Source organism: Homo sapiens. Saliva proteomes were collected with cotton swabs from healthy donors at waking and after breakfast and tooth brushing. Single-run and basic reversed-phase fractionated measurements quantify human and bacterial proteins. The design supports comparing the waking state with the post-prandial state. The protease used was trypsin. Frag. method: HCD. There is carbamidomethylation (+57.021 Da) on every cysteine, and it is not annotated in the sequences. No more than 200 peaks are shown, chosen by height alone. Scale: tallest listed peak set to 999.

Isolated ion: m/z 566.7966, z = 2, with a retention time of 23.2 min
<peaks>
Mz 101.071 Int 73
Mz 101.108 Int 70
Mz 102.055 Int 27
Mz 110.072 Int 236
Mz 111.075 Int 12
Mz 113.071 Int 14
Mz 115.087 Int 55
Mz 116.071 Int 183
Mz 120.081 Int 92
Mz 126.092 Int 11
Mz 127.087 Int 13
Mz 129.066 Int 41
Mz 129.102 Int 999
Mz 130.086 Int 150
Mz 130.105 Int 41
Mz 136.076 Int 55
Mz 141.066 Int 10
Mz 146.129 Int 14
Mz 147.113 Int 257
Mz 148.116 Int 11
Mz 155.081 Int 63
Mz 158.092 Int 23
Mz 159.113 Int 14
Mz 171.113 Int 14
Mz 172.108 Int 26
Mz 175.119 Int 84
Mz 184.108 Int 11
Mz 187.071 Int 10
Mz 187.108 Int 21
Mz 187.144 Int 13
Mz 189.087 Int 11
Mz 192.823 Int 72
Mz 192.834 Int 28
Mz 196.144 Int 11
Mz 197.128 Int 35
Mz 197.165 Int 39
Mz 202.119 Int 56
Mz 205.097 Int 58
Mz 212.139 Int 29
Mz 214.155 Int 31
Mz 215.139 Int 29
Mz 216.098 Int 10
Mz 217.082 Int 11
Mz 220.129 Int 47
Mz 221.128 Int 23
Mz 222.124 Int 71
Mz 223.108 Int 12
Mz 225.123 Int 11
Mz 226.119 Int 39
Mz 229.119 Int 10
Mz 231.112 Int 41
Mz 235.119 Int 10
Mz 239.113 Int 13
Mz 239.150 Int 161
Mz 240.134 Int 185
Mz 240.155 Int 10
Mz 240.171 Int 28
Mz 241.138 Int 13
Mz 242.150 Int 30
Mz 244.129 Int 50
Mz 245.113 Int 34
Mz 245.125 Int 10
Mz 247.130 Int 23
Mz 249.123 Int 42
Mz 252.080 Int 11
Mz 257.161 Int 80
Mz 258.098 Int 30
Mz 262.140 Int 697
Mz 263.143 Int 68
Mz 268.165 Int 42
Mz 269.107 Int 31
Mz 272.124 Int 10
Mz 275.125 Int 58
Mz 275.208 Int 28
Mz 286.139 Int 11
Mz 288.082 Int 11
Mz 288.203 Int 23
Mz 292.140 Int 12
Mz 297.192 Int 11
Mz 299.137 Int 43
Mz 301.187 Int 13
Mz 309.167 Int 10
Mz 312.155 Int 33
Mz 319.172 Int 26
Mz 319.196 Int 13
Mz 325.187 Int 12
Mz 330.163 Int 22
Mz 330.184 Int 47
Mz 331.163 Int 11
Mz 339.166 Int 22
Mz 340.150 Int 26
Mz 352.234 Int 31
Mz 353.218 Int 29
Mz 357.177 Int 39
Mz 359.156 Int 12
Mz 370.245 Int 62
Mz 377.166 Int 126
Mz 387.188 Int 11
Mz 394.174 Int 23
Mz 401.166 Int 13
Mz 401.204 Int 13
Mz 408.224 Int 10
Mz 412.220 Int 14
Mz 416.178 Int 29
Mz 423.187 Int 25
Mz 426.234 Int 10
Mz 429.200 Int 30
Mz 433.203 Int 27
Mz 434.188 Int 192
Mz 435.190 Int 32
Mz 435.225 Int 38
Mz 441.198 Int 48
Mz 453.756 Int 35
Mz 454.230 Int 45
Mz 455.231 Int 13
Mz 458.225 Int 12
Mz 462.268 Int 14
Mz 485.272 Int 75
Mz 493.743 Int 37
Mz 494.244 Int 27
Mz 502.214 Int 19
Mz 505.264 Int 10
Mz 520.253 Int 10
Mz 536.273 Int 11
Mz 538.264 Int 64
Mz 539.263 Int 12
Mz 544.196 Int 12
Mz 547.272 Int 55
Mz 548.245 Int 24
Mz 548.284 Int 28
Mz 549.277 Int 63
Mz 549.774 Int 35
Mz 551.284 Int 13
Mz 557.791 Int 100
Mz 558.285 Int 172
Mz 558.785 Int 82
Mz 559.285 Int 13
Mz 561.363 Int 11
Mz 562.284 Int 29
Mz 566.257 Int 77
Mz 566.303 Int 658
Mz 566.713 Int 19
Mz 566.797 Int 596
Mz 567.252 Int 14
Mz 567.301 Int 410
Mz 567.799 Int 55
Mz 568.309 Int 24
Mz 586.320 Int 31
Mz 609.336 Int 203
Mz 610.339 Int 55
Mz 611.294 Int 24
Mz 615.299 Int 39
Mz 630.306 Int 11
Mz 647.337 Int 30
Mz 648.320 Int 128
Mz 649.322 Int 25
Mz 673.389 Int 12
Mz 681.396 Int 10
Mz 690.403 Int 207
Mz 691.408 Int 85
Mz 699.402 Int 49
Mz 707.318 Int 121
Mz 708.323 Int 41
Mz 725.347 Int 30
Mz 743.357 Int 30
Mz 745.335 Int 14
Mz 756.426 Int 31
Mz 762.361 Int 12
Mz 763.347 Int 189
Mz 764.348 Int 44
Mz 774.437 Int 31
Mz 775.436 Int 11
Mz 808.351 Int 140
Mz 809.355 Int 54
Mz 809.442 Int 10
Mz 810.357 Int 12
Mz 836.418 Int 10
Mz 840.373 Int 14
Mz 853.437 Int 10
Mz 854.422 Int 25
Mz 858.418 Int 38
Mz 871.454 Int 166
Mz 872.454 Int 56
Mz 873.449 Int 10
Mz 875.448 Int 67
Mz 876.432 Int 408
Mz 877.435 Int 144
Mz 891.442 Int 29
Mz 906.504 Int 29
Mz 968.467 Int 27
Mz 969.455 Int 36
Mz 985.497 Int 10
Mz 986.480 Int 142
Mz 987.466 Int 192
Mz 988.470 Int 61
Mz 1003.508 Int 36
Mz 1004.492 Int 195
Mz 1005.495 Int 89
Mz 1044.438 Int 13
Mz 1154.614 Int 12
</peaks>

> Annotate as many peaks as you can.
101.07 (imm Q), 101.11 (a1), 129.10 (y1-H2O), 130.09 (y1-NH3), 130.11 (y1-H2O isotope), 147.11 (y1), 148.12 (y1 isotope), 171.11 (internal LG), 187.14 (internal TL-CO), 189.09 (internal DT-CO), 197.13 (internal TL-H2O), 214.16 (internal QL-CO), 215.14 (internal TL), 217.08 (internal DT), 229.12 (internal LD), 239.15 (b2-H2O), 240.13 (b2-NH3), 240.16 (b2-H2O isotope), 241.14 (b2-NH3 isotope), 242.15 (internal QL), 244.13 (y2-H2O), 245.11 (y2-NH3), 257.16 (b2), 262.14 (y2), 263.14 (y2 isotope), 286.14 (internal LGN(deam)), 288.08 (internal GN(deam)D), 312.16 (internal LDT-H2O), 330.16 (internal LDT), 352.23 (b3-H2O), 353.22 (b3-NH3), 357.18 (internal QLD), 359.16 (y3-H2O), 370.25 (b3), 377.17 (y3), 387.19 (internal DTLG), 401.17 (internal LGN(deam)D), 416.18 (y4-H2O), 434.19 (y4), 435.19 (y4 isotope), 458.23 (internal QLDT), 485.27 (b4), 493.74 (b9++), 494.24 (b9++ isotope), 547.27 (y5), 557.79 (precursor-H2O++), 558.29 (precursor-NH3++), 558.79 (precursor-NH3++ isotope), 559.29 (precursor-NH3++ 2nd isotope), 566.80 (precursor++), 567.30 (precursor++ isotope), 567.80 (precursor++ 2nd isotope), 586.32 (b5), 630.31 (y6-H2O), 648.32 (y6), 649.32 (y6 isotope), 681.40 (b6-H2O), 699.40 (b6), 745.34 (y7-H2O), 756.43 (b7), 763.35 (y7), 764.35 (y7 isotope), 853.44 (b8-H2O), 854.42 (b8-NH3), 858.42 (y8-H2O), 871.45 (b8), 872.45 (b8 isotope), 876.43 (y8), 877.44 (y8 isotope), 968.47 (b9-H2O), 969.46 (b9-NH3), 986.48 (b9), 987.47 (y9-NH3), 988.47 (y9-NH3 isotope), 1004.49 (y9), 1005.50 (y9 isotope)

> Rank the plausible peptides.
KQLDTLGN(deam)DK
Estimated confidence: 0.99